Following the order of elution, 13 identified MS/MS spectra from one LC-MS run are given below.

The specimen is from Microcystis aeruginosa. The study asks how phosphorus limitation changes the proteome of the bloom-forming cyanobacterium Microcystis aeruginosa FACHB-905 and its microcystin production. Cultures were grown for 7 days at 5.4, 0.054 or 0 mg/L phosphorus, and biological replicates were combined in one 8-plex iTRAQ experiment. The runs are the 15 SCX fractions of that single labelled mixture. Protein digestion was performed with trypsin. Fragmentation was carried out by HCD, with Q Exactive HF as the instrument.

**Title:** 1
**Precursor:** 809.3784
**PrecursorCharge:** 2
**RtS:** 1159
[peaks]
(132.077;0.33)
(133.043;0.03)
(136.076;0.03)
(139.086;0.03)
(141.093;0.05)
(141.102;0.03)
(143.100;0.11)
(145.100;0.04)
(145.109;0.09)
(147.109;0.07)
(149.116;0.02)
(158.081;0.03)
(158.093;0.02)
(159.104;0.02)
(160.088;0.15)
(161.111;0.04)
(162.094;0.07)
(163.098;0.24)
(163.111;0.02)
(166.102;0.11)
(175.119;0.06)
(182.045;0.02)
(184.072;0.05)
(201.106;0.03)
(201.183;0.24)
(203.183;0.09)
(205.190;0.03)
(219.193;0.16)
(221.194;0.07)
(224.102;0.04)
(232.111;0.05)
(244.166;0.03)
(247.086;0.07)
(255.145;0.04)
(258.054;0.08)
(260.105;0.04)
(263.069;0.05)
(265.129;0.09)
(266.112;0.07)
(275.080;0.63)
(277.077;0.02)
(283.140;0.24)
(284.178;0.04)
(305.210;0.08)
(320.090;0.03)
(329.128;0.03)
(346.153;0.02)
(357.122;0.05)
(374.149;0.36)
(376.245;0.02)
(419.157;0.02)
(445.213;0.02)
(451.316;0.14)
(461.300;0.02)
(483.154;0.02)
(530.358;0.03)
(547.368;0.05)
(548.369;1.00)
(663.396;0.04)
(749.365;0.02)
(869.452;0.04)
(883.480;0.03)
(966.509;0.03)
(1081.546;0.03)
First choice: NC(+57.02)VVDM(+15.99)GYDPK(+304.21) (secure, 99%)
Chemical formula: C61[13C]7H108N17[15N]O23S2
Error: -3.6 ppm
Share of listed intensity explained: 48%
Cleavages seen: 6 of 10
Annotation: {"immonium C(cam)": 133.043, "immonium Y": 136.076, "internal C(+57.02)V-CO": 232.111, "a2": 247.086, "b2-NH3": 258.054, "internal C(+57.02)V": 260.105, "internal DM(+15.99)": 263.069, "b2": 275.080, "tag ion": 305.210, "internal DM(+15.99)G": 320.090, "a3": 346.153, "b3-NH3": 357.122, "b3": 374.149, "internal VDM(+15.99)G": 419.157, "y1": 451.316, "internal DM(+15.99)GY": 483.154, "y2-H2O": 530.358, "y2": 548.369, "y3": 663.396, "y5": 883.480, "y7-CH4SO": 1081.546}

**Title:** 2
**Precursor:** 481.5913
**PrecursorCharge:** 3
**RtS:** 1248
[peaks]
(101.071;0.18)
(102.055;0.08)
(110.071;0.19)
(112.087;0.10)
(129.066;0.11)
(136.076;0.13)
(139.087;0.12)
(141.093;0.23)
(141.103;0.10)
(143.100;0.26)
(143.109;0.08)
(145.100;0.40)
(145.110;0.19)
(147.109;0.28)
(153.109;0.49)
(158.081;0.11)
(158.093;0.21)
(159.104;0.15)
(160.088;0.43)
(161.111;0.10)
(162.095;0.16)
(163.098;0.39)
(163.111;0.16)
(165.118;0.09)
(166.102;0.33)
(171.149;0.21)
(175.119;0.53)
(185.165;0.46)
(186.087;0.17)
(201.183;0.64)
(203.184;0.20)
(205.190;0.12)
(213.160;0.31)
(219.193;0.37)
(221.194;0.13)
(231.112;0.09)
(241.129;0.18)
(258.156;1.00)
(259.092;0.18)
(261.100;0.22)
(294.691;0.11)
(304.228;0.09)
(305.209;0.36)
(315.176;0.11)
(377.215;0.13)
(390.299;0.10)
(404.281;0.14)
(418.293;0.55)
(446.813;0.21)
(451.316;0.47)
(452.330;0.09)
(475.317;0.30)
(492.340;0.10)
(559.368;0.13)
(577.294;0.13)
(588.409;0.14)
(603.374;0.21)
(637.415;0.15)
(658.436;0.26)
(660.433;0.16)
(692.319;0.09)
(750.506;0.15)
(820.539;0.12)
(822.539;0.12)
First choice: (+304.21)-IGQFDAETTR as its M+1 isotope (secure, 99%)
Chemical formula: C55[13C]7H100N17[15N]O21
Share of listed intensity explained: 28%
Cleavages seen: 7 of 9
Annotation: {"immonium Q": 101.071, "immonium E": 102.055, "immonium R-NH3": 112.087, "y1-NH3": 158.093, "y1": 175.119, "y2-H2O": 258.156, "tag ion": 305.209, "y3": 377.215, "a1": 390.299, "b1": 418.293, "b2": 475.317, "y5": 577.294, "b3": 603.374, "y6": 692.319}

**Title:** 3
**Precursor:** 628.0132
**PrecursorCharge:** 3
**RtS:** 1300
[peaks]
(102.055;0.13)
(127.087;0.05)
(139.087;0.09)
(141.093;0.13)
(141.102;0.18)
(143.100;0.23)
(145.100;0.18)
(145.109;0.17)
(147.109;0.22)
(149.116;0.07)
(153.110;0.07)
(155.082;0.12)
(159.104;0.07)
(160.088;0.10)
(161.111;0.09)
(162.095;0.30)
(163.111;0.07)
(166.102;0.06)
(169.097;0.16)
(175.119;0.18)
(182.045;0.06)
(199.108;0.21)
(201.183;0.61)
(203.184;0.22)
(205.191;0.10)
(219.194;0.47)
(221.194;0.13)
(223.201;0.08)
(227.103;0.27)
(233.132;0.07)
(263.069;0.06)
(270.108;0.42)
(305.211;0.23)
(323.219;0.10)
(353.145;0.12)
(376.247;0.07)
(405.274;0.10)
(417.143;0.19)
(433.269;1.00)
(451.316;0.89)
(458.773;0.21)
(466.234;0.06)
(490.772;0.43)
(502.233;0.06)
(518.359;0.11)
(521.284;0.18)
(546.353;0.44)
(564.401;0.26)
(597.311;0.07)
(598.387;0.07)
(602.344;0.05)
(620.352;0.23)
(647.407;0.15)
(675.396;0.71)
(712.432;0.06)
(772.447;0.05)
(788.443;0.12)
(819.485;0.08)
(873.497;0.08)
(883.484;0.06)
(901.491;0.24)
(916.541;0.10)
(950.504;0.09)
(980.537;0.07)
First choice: (+304.21)-QLEPEPGDM(+15.99)LK(+304.21) as its M+1 isotope (secure, 99%)
Chemical formula: C68[13C]14H137N19[15N]2O26S
Share of listed intensity explained: 49%
Cleavages seen: 8 of 10
Annotation: {"immonium E": 102.055, "internal PGD": 270.108, "tag ion": 305.211, "a1": 405.274, "internal PGDM(+15.99)": 417.143, "b1": 433.269, "y1": 451.316, "y6-CH4SO++": 458.773, "y6++": 490.772, "a2": 518.359, "b2": 546.353, "y2": 564.401, "a3": 647.407, "b3": 675.396, "b4": 772.447, "y5-CH4SO": 819.485, "a5": 873.497, "y5": 883.484, "b5": 901.491, "y6-CH4SO": 916.541, "y6": 980.537}

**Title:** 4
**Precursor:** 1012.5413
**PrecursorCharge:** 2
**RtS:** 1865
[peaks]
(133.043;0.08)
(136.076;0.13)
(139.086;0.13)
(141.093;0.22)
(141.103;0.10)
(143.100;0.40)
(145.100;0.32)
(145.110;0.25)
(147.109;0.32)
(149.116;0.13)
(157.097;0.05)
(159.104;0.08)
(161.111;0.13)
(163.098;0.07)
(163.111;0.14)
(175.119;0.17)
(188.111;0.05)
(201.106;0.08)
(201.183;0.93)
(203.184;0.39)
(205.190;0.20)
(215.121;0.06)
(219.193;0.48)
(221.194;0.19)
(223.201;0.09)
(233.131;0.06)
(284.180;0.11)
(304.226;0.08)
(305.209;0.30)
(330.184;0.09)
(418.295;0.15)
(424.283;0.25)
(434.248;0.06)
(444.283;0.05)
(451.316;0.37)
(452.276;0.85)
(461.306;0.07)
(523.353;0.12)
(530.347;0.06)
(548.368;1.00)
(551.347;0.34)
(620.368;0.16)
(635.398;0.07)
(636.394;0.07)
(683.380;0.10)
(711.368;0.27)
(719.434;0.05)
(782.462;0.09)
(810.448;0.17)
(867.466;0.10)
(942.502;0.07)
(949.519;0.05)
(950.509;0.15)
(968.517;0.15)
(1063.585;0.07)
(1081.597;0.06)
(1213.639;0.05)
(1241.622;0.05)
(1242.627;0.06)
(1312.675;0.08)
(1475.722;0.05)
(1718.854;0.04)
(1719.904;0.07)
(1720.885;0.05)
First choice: (+304.21)-FVC(+57.02)VGTIC(+57.02)AYPK(+304.21) as its M+1 isotope (probable, 90%)
Chemical formula: C78[13C]14H147N21[15N]2O23S2
Share of listed intensity explained: 45%
Cleavages seen: 11 of 11
Annotation: {"immonium C(cam)": 133.043, "immonium Y": 136.076, "internal VG": 157.097, "tag ion": 305.209, "a1": 424.283, "y1": 451.316, "b1": 452.276, "a2": 523.353, "y2": 548.368, "b2": 551.347, "a3": 683.380, "b3": 711.368, "y4": 782.462, "b4": 810.448, "b5": 867.466, "y5": 942.502, "b6-H2O": 950.509, "b6": 968.517, "b7-H2O": 1063.585, "b7": 1081.597, "y8": 1213.639, "b8": 1241.622, "b8 isotope": 1242.627, "b9": 1312.675, "b10": 1475.722}

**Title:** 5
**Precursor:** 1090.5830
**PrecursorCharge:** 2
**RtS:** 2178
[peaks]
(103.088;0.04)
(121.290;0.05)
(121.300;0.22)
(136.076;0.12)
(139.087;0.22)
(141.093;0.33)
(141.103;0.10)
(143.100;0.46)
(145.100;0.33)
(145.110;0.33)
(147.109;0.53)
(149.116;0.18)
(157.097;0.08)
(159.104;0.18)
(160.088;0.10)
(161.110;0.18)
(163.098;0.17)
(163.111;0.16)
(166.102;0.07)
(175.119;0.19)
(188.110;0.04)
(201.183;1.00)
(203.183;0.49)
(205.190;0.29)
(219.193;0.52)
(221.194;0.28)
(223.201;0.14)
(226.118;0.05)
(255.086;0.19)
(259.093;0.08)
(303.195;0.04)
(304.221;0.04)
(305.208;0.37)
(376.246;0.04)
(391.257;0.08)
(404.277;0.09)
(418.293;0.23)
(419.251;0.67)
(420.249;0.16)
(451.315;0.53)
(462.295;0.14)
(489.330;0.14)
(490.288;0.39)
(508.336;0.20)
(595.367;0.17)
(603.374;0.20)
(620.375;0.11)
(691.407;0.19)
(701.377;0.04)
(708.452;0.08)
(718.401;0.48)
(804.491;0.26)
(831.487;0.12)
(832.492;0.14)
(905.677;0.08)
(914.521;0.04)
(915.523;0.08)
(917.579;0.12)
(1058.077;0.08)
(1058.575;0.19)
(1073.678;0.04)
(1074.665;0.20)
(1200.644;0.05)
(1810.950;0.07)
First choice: (+304.21)-NALDLM(+15.99)SFEELSGK(+304.21) as its M+2 isotope (secure, 99%)
Chemical formula: C81[13C]14H156N22[15N]2O31S
Share of listed intensity explained: 29%
Cleavages seen: 10 of 13
Annotation: {"tag ion": 305.208, "a1": 391.257, "b1": 419.251, "y1": 451.315, "a2": 462.295, "b2": 490.288, "y2": 508.336, "y3": 595.367, "b3": 603.374, "b4-NH3": 701.377, "y4": 708.452, "b4": 718.401, "b5": 831.487, "b5 isotope": 832.492, "b6-CH4SO": 914.521, "b6-CH4SO isotope": 915.523, "y8": 1200.644}

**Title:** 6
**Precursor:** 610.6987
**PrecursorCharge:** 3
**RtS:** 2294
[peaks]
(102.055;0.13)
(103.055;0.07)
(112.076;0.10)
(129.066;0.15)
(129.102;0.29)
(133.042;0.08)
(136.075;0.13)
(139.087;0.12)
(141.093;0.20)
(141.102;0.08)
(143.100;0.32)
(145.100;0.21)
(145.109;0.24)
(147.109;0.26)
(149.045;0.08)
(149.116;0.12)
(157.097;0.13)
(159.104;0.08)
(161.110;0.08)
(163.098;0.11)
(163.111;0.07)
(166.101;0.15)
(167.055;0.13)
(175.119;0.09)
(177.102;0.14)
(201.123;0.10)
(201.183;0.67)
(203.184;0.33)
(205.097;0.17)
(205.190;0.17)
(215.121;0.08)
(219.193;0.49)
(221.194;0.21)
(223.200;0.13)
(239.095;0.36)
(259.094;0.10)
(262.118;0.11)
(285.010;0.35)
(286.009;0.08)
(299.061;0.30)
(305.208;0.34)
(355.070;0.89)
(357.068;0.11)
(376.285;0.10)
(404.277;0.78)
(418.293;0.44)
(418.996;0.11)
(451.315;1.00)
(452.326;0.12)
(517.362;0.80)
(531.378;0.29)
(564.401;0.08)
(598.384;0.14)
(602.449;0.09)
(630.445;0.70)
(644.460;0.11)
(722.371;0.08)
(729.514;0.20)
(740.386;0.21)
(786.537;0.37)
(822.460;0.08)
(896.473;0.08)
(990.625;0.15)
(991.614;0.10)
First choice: (+304.21)-VLLVGFGVEC(+57.02)K(+304.21) as its M+1 isotope (secure, 99%)
Chemical formula: C70[13C]14H141N19[15N]2O21S
Share of listed intensity explained: 36%
Cleavages seen: 9 of 10
Annotation: {"immonium E": 102.055, "immonium C(cam)": 133.042, "internal GFG": 262.118, "tag ion": 305.208, "a1": 376.285, "b1": 404.277, "y1": 451.315, "b2": 517.362, "a3": 602.449, "b3": 630.445, "y3-H2O": 722.371, "b4": 729.514, "y3": 740.386, "b5": 786.537, "y5": 896.473, "b7": 990.625}

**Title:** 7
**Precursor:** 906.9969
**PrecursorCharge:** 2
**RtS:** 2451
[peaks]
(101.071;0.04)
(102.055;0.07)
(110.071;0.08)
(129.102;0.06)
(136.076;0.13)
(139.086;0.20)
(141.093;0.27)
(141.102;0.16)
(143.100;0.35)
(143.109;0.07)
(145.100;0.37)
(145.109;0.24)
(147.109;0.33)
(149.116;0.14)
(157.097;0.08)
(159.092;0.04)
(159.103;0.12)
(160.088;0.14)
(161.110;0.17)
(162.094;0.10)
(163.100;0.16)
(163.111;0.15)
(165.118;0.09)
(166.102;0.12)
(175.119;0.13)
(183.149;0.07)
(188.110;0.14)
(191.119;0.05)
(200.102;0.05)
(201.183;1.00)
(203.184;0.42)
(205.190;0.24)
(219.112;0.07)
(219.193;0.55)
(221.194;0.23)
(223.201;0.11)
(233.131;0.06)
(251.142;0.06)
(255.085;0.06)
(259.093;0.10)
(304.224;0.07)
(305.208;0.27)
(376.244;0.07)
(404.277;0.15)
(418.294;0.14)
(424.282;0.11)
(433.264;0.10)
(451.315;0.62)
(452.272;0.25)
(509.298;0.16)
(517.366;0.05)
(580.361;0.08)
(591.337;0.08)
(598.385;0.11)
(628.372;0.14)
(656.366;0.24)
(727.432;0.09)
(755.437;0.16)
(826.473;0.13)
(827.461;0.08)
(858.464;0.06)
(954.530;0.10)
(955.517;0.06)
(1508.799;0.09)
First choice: (+304.21)-FGFVAQMEFK(+304.21) as its M+1 isotope (probable, 95%)
Chemical formula: C72[13C]14H130N18[15N]2O20S
Share of listed intensity explained: 24%
Cleavages seen: 9 of 9
Annotation: {"immonium Q": 101.071, "immonium E": 102.055, "tag ion": 305.208, "a1": 424.282, "y1": 451.315, "b1": 452.272, "b2": 509.298, "y2": 598.385, "a3": 628.372, "b3": 656.366, "y3": 727.432, "b4": 755.437, "b5": 826.473, "y4": 858.464, "b6": 954.530}

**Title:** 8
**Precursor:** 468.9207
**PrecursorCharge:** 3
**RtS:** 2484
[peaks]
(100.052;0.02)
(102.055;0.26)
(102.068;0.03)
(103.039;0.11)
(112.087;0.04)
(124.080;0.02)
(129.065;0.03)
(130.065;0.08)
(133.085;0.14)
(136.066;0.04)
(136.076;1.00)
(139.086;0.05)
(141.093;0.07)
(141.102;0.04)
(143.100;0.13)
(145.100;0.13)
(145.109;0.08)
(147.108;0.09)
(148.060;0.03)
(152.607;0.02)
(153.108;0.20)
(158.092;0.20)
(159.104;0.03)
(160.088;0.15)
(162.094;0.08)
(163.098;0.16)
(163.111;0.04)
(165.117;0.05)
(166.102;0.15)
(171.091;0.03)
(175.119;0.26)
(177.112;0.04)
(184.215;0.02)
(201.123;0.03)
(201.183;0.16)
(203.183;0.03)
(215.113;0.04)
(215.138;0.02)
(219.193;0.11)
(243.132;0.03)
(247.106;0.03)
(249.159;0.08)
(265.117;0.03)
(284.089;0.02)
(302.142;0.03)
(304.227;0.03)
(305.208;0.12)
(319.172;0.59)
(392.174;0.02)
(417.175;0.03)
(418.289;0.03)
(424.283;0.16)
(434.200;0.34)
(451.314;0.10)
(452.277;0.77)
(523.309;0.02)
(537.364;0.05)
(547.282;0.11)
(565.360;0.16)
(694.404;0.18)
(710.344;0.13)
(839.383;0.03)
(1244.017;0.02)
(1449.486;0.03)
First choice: (+304.21)-FLEYLDSGR as its M+1 isotope (secure, 99%)
Chemical formula: C57[13C]7H98N15[15N]O19
Share of listed intensity explained: 62%
Cleavages seen: 7 of 8
Annotation: {"immonium E": 102.055, "immonium R-NH3": 112.087, "immonium Y": 136.076, "y1-NH3": 158.092, "y3++": 160.088, "y1": 175.119, "y2-NH3": 215.113, "internal LE-CO": 215.138, "internal LE": 243.132, "y3-NH3": 302.142, "y3": 319.172, "y4-NH3": 417.175, "a1": 424.283, "y4": 434.200, "b1": 452.277, "a2": 537.364, "y5": 547.282, "b2": 565.360, "b3": 694.404, "y6": 710.344, "y7": 839.383}

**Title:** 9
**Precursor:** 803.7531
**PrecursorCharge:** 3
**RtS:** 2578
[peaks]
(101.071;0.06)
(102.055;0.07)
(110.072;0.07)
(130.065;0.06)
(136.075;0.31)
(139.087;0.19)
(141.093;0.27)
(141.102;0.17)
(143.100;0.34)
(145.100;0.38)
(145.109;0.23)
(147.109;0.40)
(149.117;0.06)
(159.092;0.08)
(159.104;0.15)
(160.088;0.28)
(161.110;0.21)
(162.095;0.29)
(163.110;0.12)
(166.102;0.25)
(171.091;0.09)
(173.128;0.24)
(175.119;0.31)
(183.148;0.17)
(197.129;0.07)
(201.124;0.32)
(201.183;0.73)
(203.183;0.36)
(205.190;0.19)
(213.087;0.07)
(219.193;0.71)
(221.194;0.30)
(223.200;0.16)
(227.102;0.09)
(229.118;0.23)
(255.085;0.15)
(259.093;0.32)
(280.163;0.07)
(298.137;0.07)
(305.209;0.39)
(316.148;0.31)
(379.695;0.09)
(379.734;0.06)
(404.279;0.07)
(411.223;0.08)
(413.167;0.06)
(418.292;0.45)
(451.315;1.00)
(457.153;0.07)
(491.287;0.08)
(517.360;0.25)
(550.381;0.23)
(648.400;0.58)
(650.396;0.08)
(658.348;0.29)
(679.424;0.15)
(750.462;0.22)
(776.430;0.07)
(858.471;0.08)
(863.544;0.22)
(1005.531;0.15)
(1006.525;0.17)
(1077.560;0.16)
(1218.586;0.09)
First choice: (+304.21)-LVMPEDDNLAFSLPSLGER as its M+2 isotope (probable, 90%)
Chemical formula: C99[13C]7H171N26[15N]O34S
Share of listed intensity explained: 22%
Cleavages seen: 8 of 18
Annotation: {"immonium E": 102.055, "y1": 175.119, "y4-NH3++": 229.118, "tag ion": 305.209, "b1": 418.292, "b2": 517.360, "b3": 648.400, "y6": 658.348, "y8": 858.471, "y9": 1005.531, "y9 isotope": 1006.525, "b8": 1218.586}

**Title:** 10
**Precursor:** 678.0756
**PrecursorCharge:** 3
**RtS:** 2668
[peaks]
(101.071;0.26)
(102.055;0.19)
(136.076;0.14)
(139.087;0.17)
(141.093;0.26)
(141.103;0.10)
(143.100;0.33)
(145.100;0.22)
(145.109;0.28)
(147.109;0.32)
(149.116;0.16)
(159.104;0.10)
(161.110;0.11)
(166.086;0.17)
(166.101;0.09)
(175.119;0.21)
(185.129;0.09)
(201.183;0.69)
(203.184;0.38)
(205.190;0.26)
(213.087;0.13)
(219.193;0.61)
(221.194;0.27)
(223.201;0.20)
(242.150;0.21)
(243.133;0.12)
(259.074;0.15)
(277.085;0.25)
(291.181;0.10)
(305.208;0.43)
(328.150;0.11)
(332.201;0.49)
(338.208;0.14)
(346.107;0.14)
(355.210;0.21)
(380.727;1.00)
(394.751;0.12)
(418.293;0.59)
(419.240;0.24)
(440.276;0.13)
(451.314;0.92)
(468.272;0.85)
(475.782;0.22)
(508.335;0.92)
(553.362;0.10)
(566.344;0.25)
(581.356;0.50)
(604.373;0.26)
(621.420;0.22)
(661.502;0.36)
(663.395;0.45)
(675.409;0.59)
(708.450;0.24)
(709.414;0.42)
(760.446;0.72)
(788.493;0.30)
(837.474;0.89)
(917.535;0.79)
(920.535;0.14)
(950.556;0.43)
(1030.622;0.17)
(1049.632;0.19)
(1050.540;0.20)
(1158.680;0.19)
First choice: (+304.21)-LWALELAGLPPDK(+304.21) as its M+1 isotope (secure, 99%)
Chemical formula: C82[13C]14H155N21[15N]2O24
Share of listed intensity explained: 35%
Cleavages seen: 11 of 12
Annotation: {"immonium E": 102.055, "internal LAG": 242.150, "y3++": 332.201, "y4++": 380.727, "b1": 418.293, "y1": 451.314, "y2": 566.344, "b2": 604.373, "y3": 663.395, "b3": 675.409, "y4": 760.446, "b4": 788.493, "b5": 917.535, "b6": 1030.622, "b8": 1158.680}

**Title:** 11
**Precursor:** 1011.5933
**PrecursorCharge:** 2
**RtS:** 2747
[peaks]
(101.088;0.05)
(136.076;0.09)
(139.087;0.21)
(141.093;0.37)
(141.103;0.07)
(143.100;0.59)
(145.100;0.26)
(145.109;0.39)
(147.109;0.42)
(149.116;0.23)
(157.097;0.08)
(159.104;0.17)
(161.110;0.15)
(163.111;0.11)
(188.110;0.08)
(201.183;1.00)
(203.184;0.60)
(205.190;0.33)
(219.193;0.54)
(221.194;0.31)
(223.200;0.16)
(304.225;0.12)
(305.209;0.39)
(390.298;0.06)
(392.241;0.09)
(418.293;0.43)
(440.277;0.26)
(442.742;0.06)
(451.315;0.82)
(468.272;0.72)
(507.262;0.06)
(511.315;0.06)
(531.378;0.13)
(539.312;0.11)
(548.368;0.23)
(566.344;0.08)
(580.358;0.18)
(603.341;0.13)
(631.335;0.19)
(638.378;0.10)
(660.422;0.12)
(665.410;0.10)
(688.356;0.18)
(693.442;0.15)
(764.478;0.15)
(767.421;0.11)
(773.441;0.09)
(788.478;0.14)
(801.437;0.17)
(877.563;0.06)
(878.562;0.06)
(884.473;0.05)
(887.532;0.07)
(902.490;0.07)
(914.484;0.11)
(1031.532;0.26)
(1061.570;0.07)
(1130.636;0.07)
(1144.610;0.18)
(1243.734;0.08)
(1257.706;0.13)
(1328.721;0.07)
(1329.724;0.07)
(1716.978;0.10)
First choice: (+304.21)-YYGLTELLALEK(+304.21) as its M+1 isotope (secure, 99%)
Chemical formula: C81[13C]14H153N19[15N]2O26
Share of listed intensity explained: 34%
Cleavages seen: 11 of 11
Annotation: {"immonium Y": 136.076, "tag ion": 305.209, "a1": 440.277, "y1": 451.315, "b1": 468.272, "y2": 580.358, "a2": 603.341, "b2": 631.335, "b3": 688.356, "y3": 693.442, "y4": 764.478, "a4": 773.441, "b4": 801.437, "y5": 877.563, "y5 isotope": 878.562, "b5-H2O": 884.473, "b5": 902.490, "b6": 1031.532, "b7": 1144.610, "b8": 1257.706, "b9": 1328.721, "b9 isotope": 1329.724}

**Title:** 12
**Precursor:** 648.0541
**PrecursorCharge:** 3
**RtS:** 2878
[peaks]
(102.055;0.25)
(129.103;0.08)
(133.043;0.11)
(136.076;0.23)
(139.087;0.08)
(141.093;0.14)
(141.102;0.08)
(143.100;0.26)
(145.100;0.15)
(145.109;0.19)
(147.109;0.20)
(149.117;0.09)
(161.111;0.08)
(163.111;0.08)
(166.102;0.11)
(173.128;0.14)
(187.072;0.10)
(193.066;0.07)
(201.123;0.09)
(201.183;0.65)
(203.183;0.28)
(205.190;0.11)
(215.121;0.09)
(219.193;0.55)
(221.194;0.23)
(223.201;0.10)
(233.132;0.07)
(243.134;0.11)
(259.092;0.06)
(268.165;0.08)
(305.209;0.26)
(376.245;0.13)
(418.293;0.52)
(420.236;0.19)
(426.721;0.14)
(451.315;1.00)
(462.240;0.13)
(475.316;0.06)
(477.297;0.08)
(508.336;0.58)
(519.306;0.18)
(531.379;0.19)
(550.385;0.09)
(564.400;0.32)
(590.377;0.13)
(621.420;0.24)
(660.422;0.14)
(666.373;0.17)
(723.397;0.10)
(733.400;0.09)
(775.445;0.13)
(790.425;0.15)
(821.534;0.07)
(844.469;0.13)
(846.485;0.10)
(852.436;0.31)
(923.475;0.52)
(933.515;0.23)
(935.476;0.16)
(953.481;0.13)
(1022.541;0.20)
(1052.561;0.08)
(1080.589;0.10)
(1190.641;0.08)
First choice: (+304.21)-N(+0.98)VFGEAVVSLLGK(+304.21) (secure, 99%)
Chemical formula: C75[13C]14H148N20[15N]2O25
Error: +0.4 ppm
Share of listed intensity explained: 34%
Cleavages seen: 11 of 12
Annotation: {"immonium E": 102.055, "tag ion": 305.209, "b1": 420.236, "y1": 451.315, "y2": 508.336, "b2": 519.306, "y3": 621.420, "b3": 666.373, "b4": 723.397, "y5": 821.534, "b5": 852.436, "b6": 923.475, "b7": 1022.541}

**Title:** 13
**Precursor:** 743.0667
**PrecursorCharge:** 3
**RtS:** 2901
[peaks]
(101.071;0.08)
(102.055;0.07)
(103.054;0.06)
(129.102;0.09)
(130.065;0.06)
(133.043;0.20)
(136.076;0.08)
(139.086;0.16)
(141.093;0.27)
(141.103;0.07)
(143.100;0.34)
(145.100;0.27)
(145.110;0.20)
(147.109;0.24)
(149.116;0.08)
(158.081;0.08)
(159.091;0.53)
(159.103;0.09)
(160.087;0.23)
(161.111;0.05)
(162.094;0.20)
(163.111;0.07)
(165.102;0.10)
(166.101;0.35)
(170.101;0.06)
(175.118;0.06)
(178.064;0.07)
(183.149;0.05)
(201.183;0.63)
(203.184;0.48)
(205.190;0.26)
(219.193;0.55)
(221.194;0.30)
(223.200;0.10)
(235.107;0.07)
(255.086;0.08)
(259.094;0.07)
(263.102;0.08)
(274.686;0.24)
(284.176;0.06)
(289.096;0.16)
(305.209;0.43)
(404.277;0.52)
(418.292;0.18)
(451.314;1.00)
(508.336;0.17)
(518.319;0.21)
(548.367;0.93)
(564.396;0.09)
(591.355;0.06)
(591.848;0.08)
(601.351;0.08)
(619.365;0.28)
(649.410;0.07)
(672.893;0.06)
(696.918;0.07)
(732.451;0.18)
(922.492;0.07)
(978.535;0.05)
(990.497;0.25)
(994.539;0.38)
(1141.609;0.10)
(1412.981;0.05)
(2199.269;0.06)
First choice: (+304.21)-VNTLFDFFC(+57.02)QTPK(+304.21) as its M+2 isotope (secure, 98%)
Chemical formula: C89[13C]14H157N23[15N]2O27S
Share of listed intensity explained: 37%
Cleavages seen: 9 of 12
Annotation: {"immonium Q": 101.071, "immonium C(cam)": 133.043, "y2++": 274.686, "tag ion": 305.209, "b1": 404.277, "y1": 451.314, "b2": 518.319, "y2": 548.367, "b3-H2O": 601.351, "b3": 619.365, "y3": 649.410, "b4": 732.451, "b6": 994.539, "b7": 1141.609}